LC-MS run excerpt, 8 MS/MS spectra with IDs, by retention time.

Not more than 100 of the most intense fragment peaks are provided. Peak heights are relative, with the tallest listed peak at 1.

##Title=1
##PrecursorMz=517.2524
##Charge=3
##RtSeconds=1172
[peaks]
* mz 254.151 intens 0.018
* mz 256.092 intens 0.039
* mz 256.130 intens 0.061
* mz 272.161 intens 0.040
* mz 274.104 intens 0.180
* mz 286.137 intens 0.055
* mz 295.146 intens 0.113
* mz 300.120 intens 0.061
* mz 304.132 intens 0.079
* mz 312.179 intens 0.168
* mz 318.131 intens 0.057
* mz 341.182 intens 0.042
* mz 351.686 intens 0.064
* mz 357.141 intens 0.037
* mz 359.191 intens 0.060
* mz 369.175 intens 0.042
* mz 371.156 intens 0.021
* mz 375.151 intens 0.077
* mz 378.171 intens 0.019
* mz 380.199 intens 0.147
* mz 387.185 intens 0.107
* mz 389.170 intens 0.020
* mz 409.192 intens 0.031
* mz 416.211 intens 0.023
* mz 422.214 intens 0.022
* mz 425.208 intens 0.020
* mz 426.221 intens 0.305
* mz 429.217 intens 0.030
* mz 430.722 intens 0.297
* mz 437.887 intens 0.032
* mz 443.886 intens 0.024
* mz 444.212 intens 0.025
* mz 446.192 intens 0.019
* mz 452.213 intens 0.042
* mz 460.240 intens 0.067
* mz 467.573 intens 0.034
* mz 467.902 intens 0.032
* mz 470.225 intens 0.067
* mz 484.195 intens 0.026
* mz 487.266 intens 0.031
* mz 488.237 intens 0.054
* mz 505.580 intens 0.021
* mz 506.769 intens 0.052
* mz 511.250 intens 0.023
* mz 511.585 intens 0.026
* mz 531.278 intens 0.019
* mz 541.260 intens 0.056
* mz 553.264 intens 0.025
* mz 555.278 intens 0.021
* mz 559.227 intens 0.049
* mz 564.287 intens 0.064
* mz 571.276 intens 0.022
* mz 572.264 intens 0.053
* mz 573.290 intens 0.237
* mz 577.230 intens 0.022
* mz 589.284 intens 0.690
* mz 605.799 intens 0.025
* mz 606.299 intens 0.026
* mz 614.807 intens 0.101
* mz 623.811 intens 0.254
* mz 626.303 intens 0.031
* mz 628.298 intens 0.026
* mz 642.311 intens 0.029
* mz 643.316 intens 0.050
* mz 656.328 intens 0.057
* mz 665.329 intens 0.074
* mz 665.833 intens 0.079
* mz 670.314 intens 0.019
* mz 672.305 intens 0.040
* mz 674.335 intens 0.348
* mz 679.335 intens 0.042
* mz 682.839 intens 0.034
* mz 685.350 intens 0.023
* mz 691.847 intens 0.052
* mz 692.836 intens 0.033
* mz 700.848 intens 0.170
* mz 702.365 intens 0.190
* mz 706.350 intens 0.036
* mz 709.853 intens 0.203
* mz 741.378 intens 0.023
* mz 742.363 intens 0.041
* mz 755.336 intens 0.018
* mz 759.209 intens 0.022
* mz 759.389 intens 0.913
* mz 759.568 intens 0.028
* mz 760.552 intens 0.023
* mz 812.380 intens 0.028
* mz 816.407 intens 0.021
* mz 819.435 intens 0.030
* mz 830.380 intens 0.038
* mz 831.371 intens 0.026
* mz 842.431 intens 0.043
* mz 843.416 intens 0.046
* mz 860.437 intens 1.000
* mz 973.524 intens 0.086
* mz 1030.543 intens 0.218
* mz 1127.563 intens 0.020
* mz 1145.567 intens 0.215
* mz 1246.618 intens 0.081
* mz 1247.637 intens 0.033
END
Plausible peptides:
- MATTDGLTGLYNHR (0.99)
Chemical formula: C65H104N20O22S; Organism: Myxococcus xanthus
Fragment matches:
312.179 y2
426.221 y3
589.284 y4
295.146 y4++
702.365 y5
351.686 y5++
759.389 y6
380.199 y6++
860.437 y7
430.722 y7++
973.524 y8
487.266 y8++
1030.543 y9
1145.567 y10
573.290 y10++
1246.618 y11
623.811 y11++
416.211 y11+++
674.335 y12++
709.853 y13++
304.132 b3
577.230 b6
409.192 y3-NH3
571.276 y4-H2O
572.264 y4-NH3
685.350 y5-NH3
742.363 y6-NH3
842.431 y7-H2O
843.416 y7-NH3
422.214 y7-NH3++
506.769 y9-H2O++
1127.563 y10-H2O
564.287 y10-H2O++
614.807 y11-H2O++
665.329 y12-H2O++
700.848 y13-H2O++
672.305 b7-H2O
830.380 b9-H2O
511.250 precursor-H2O+++
254.151 internal GLT-H2O
256.092 internal TDG-H2O
272.161 internal GLT
274.104 internal TDG
286.137 internal DGL
300.120 internal TTD-H2O
318.131 internal TTD
375.151 internal TTDG
387.185 internal TDGL
511.585 precursor-H2O+++ M+1
665.833 y12-H2O++ M+1

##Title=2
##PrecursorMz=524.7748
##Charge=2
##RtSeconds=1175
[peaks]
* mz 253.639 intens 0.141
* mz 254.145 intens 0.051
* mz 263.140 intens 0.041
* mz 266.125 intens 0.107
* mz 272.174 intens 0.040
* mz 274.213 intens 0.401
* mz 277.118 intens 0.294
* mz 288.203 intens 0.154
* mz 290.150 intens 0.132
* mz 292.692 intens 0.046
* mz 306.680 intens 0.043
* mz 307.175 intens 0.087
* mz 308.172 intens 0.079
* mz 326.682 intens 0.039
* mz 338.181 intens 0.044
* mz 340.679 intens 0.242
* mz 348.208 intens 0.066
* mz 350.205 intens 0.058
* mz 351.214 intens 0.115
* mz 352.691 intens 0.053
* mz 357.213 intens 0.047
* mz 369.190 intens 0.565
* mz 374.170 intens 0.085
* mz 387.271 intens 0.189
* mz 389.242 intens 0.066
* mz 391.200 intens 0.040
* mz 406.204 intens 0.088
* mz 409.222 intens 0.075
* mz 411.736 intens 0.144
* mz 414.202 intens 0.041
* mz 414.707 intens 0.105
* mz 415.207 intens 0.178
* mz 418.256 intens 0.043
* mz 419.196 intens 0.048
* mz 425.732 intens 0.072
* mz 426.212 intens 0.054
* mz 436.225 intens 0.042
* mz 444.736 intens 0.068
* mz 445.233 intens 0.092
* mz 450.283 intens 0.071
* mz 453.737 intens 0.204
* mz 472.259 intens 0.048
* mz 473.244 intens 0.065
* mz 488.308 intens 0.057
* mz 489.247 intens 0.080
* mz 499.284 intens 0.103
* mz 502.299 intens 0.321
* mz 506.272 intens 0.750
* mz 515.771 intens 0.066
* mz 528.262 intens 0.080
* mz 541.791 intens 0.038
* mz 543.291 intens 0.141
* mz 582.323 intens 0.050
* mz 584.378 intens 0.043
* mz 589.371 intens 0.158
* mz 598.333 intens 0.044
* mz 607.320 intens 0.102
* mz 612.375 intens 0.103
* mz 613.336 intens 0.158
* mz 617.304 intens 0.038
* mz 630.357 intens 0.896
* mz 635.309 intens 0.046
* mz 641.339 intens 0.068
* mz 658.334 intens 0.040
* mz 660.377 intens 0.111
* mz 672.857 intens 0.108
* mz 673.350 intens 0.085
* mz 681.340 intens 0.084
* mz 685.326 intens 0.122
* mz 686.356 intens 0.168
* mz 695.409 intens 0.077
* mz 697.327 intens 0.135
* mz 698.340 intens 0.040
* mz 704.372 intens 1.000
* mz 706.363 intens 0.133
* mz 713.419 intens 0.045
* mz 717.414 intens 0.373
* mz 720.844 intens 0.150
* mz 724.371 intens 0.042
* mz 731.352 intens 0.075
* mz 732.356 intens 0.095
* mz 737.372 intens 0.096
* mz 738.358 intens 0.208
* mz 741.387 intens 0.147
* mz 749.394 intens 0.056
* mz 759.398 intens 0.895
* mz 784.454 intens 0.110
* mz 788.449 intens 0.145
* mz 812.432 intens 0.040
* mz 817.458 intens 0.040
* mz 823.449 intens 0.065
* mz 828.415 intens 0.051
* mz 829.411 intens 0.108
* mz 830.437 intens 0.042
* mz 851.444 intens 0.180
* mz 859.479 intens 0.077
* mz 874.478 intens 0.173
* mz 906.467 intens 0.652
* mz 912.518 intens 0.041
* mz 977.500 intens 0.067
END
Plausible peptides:
- AAFEQDVLR (0.99)
Chemical formula: C46H73N13O15
Fragment matches:
288.203 y2
387.271 y3
502.299 y4
630.357 y5
759.398 y6
906.467 y7
453.737 y7++
977.500 y8
290.150 b3
419.196 b4
306.680 y5-H2O++
741.387 y6-H2O
444.736 y7-H2O++
515.771 precursor-H2O++
Likely co-fragmented peptide: QVYVAHGIPTPAYR [z=3] - y2 338.181, b3 391.200, y3 409.222, y4 506.272, y5 607.320, y6 704.372, y7 817.458, y8 874.478

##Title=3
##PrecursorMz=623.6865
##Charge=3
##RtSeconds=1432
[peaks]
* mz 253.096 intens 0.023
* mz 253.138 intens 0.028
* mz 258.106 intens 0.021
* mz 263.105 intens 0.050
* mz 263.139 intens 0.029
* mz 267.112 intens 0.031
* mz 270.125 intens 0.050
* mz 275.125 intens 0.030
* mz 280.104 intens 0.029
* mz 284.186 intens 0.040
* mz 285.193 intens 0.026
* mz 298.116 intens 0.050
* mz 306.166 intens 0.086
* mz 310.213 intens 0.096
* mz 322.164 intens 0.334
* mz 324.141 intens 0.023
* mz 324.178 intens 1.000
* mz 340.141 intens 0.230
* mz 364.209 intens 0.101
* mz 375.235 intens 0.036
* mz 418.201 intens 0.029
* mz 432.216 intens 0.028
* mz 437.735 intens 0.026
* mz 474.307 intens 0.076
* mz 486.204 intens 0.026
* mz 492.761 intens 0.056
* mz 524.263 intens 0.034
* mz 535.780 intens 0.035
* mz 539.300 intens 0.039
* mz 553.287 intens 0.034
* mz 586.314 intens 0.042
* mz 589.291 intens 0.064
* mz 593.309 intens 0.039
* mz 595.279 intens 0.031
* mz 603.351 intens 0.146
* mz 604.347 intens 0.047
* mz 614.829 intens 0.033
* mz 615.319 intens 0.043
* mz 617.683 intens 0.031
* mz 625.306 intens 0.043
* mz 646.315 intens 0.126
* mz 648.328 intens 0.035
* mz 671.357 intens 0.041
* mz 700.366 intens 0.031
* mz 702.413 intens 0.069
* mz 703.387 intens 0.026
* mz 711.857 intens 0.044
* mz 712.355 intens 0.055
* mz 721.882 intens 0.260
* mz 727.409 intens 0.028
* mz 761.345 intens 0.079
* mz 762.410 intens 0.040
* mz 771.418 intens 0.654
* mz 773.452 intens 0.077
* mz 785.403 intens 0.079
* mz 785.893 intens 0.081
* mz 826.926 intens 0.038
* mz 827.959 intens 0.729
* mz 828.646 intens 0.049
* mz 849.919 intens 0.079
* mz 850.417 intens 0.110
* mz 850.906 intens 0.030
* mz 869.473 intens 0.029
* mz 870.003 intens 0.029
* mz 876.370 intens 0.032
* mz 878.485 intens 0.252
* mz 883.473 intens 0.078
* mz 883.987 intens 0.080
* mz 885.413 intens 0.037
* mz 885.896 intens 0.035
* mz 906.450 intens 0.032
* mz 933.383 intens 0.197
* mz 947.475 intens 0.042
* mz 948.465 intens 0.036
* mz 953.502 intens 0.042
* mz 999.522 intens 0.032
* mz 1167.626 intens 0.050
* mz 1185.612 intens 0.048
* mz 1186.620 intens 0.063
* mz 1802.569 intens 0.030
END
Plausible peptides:
- LTIVTRPAEDAVEVTVR (0.99)
Chemical formula: C81H141N23O27; Organism: Myxococcus xanthus
Fragment matches:
375.235 y3
474.307 y4
603.351 y5
702.413 y6
773.452 y7
1185.612 y11
593.309 y11++
671.357 y12++
721.882 y13++
771.418 y14++
827.959 y15++
878.485 y16++
1167.626 b11
586.314 y5-NH3
535.780 y10-H2O++
762.410 y14-H2O++
869.473 y16-H2O++
310.213 b3-H2O
617.683 precursor-H2O+++
1186.620 y11 M+1

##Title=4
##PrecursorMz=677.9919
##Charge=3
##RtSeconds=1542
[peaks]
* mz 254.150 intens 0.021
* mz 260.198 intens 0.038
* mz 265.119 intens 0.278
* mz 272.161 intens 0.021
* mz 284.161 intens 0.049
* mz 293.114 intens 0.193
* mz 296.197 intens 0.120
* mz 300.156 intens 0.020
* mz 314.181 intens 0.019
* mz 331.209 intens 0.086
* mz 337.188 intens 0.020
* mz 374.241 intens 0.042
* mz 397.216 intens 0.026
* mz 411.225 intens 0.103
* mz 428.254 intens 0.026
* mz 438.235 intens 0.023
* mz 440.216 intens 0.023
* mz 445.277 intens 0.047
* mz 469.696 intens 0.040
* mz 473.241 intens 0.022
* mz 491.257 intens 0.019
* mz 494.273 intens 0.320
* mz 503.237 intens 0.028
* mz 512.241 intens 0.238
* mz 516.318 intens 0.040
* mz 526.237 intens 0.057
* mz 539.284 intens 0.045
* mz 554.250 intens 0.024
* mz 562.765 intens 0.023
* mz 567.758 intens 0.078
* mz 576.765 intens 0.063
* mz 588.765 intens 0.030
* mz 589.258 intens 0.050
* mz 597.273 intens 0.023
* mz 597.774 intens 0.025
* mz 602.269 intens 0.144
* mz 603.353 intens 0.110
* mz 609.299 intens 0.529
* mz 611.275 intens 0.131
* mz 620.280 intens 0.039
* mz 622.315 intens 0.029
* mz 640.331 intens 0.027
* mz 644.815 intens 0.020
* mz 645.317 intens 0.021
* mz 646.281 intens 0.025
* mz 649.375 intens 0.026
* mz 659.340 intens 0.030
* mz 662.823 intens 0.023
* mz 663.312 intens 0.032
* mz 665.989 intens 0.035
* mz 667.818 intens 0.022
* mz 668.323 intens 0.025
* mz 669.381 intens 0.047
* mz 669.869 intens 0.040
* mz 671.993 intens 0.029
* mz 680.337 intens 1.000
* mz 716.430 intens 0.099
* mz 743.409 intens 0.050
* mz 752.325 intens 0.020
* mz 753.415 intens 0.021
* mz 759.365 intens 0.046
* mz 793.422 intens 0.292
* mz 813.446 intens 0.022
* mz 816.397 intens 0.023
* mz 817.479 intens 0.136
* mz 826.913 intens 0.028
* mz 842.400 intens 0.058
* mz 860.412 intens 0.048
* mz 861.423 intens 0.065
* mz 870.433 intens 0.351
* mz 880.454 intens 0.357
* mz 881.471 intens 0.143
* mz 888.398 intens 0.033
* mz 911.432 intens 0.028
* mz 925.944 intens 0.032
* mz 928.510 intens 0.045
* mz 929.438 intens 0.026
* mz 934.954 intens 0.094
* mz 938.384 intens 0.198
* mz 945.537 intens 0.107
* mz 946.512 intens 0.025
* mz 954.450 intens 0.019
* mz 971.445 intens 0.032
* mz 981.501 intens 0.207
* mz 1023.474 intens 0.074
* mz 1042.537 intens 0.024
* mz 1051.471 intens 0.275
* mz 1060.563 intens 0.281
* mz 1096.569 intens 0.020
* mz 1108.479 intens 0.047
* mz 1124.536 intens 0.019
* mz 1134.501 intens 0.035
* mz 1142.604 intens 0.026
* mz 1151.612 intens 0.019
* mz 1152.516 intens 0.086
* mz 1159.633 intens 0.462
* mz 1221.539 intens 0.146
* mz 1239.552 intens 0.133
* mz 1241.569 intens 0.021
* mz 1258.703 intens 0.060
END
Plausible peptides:
- YESSREEGLTSLADYVGR (0.99)
Chemical formula: C86H134N24O33; Organism: Myxococcus xanthus
Fragment matches:
331.209 y3
494.273 y4
609.299 y5
680.337 y6
793.422 y7
397.216 y7++
880.454 y8
981.501 y9
491.257 y9++
1151.612 y11
826.913 y15++
870.433 y16++
934.954 y17++
293.114 b2
752.325 b6
938.384 b8
469.696 b8++
1051.471 b9
526.237 b9++
1152.516 b10
576.765 b10++
1239.552 b11
620.280 b11++
929.438 b17++
314.181 y3-NH3
663.312 y6-NH3
539.284 y10-NH3++
861.423 y16-H2O++
925.944 y17-H2O++
1134.501 b10-H2O
567.758 b10-H2O++
1221.539 b11-H2O
611.275 b11-H2O++
667.818 b12-H2O++
265.119 a2
1023.474 a9
671.993 precursor-H2O+++
254.150 internal GLT-H2O
272.161 internal GLT
300.156 internal EGL
668.323 b12-H2O++ M+1

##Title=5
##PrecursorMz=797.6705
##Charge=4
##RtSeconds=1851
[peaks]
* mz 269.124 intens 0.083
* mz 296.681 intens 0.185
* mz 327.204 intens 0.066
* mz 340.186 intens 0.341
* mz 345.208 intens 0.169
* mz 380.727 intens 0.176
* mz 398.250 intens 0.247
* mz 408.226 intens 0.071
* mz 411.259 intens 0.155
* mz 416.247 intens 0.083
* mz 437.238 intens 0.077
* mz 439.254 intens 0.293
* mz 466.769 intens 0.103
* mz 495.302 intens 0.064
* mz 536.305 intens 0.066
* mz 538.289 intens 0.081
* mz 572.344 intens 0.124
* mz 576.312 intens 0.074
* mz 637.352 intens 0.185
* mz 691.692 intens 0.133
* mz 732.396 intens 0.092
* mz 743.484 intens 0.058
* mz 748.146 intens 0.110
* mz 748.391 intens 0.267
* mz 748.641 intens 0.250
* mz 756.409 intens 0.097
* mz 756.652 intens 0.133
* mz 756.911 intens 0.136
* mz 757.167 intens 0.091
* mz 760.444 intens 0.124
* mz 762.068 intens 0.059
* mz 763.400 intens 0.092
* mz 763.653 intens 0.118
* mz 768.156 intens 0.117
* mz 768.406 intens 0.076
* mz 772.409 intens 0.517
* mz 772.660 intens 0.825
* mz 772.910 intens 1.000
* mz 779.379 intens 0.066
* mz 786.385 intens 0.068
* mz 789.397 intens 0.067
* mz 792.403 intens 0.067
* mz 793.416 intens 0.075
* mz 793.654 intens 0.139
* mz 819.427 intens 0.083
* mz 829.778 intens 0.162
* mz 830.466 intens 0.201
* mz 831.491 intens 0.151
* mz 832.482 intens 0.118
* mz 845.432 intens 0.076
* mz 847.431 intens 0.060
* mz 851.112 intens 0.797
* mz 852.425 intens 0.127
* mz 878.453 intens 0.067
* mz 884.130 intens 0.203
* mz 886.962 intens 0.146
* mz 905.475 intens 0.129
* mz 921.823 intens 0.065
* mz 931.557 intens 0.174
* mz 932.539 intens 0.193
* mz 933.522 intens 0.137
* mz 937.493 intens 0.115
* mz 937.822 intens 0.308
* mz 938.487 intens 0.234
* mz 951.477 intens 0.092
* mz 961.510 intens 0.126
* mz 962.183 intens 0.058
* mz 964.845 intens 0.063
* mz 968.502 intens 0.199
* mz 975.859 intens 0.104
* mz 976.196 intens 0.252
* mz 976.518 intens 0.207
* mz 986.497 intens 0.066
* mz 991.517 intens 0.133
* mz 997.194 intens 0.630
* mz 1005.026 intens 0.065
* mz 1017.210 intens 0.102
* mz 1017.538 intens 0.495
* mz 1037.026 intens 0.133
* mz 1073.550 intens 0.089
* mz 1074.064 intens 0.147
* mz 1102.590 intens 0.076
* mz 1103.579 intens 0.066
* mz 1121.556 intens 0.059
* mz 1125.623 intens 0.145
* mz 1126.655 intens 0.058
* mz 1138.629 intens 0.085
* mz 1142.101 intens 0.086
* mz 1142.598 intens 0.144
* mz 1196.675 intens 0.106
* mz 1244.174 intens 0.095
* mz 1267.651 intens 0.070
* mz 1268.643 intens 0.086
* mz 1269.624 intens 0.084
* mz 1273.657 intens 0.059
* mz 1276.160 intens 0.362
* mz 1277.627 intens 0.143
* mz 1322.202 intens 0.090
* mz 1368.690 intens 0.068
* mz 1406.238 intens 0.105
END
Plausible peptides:
- TPPELVPGNPLHYASGM[+15.9949]TLAGHTSGLLITAR (0.90)
Chemical formula: C141H227N39O43S
Fragment matches:
743.484 y7
931.557 y9
1125.623 y11
1196.675 y12
886.962 y18++
968.502 y19++
1037.026 y20++
691.692 y20+++
1142.101 y22++
1276.160 y25++
851.112 y25+++
884.130 y26+++
921.823 y27+++
964.845 y28+++
997.194 y29+++
748.146 y29++++
772.409 y30++++
538.289 b5
637.352 b6
905.475 b9
878.453 y18-NH3++
1267.651 y25-NH3++
793.416 precursor-NH3++++
269.124 internal PGN
340.186 internal PEL
437.238 internal PPEL
439.254 internal PELV
536.305 internal PPELV
748.391 y29++++ M+1
748.641 y29++++ M+2
772.660 y30++++ M+1
772.910 y30++++ M+2
1142.598 y22++ M+1

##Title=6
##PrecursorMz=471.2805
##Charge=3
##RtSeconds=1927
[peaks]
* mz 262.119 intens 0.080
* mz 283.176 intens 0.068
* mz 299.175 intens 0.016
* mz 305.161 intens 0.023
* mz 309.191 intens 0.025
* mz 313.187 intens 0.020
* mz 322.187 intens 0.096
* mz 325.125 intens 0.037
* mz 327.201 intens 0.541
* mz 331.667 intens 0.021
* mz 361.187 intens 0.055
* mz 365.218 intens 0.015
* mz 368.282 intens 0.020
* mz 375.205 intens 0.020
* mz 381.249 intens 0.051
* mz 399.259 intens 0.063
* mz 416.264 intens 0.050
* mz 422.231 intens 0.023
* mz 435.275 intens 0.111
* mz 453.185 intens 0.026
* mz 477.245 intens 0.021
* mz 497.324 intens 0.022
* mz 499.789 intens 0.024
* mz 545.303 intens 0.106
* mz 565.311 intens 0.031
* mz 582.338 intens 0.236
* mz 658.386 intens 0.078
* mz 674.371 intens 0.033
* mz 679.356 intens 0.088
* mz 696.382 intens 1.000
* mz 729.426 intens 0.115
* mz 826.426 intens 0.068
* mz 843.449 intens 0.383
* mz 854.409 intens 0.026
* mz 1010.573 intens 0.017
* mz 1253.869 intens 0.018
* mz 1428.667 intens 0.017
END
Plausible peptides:
- ALGLASGIALELQR (0.90)
Chemical formula: C62H110N18O19; Organism: Myxococcus xanthus
Fragment matches:
416.264 y3
545.303 y4
658.386 y5
729.426 y6
365.218 y6++
Likely co-fragmented peptide: VFNFIFR [z=2] - y2 322.187, b3 361.187, y3 435.275, y4 582.338, y5 696.382, y6 843.449

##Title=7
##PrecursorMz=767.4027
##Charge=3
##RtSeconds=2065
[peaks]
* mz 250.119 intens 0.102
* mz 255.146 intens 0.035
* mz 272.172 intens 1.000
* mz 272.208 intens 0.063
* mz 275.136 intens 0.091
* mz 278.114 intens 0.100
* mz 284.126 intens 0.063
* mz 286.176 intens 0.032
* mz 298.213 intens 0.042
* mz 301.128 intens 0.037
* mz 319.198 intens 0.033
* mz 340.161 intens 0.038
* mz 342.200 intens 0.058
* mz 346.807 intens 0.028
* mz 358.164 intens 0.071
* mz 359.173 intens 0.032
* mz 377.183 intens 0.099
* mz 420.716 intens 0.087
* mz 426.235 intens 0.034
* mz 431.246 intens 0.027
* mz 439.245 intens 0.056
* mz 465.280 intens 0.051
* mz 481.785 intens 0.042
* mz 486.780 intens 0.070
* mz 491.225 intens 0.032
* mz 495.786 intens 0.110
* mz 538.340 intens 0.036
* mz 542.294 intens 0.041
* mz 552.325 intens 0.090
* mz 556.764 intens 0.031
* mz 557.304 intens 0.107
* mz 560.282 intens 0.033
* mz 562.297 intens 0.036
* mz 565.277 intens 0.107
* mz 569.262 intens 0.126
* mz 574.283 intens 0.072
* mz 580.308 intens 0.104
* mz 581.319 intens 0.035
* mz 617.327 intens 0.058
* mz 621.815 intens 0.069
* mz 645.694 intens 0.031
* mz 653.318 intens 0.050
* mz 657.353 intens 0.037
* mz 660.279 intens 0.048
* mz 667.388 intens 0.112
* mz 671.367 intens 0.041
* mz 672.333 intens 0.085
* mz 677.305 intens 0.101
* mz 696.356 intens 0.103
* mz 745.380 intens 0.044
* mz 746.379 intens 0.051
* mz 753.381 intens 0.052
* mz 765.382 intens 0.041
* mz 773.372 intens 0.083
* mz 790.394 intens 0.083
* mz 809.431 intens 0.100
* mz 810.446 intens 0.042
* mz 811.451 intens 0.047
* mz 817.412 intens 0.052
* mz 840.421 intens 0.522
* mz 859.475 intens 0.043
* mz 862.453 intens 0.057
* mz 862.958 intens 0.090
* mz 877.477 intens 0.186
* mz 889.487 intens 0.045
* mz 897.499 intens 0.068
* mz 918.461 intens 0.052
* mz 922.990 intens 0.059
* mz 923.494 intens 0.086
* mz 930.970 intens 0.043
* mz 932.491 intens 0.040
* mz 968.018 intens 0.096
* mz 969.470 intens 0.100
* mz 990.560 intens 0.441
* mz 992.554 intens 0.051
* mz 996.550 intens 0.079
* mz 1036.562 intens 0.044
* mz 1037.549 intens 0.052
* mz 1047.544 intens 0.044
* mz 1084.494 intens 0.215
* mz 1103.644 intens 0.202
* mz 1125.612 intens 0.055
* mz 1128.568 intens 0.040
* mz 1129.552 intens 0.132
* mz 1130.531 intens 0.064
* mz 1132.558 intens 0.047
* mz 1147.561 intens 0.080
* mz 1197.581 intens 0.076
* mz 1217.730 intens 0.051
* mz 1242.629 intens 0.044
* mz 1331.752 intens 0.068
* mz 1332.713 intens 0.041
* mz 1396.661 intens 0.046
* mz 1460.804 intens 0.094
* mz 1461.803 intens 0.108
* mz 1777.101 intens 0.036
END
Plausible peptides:
- TLLHDPSLLLLDEPADGLDPR (0.90)
Chemical formula: C102H166N26O34
Fragment matches:
272.172 y2
557.304 y5
672.333 y6
840.421 y8
420.716 y8++
969.470 y9
1084.494 y10
1197.581 y11
918.461 y17++
465.280 b4
580.308 b5
877.477 b8
439.245 b8++
990.560 b9
495.786 b9++
1103.644 b10
552.325 b10++
1331.752 b12
1460.804 b13
255.146 y2-NH3
562.297 b5-H2O
746.379 b7-H2O
859.475 b8-H2O
486.780 b9-H2O++
284.126 internal PAD
342.200 internal LLD
358.164 internal LDE
1461.803 b13 M+1

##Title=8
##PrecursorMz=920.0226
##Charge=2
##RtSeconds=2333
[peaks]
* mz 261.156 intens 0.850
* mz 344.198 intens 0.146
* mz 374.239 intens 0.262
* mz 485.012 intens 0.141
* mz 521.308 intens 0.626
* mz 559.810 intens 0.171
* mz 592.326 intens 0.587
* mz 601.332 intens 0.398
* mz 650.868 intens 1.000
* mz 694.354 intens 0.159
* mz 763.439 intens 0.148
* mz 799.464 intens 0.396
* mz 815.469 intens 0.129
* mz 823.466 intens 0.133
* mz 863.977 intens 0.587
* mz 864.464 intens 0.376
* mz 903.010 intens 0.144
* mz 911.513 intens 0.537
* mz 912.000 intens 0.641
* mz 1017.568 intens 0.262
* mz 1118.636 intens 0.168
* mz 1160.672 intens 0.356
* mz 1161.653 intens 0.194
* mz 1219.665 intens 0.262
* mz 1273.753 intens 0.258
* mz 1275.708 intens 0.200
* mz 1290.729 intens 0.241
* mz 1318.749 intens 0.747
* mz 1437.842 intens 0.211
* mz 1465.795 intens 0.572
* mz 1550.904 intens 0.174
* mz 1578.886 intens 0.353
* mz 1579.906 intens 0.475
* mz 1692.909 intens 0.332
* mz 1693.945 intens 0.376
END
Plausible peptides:
- RLLTGESLFTTVFLNK (0.90)
Chemical formula: C85H139N21O24
Fragment matches:
261.156 y2
374.239 y3
521.308 y4
1017.568 b9
1118.636 b10
559.810 b10++
1219.665 b11
1318.749 b12
1465.795 b13
1578.886 b14
1692.909 b15
601.332 b11-H2O++
650.868 b12-H2O++
911.513 precursor-NH3++

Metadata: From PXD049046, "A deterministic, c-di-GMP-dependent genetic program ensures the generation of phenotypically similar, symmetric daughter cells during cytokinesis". Sampled organism(s): Myxococcus xanthus. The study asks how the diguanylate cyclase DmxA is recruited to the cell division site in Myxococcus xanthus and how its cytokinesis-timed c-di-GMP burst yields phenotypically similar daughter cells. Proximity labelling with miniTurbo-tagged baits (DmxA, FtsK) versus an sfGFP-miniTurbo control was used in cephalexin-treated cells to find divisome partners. The sample: material: cells; treatment: biotin 100 µM and cephalexin 35 µg/ml; time: 4 h; medium: 1% CTT liquid medium; extract: streptavidin enrichment of biotinylated proteins, on-bead tryptic digest. The peptides come from proteins digested with trypsin. Fragmentation by HCD; spectra measured on Orbitrap Exploris 480.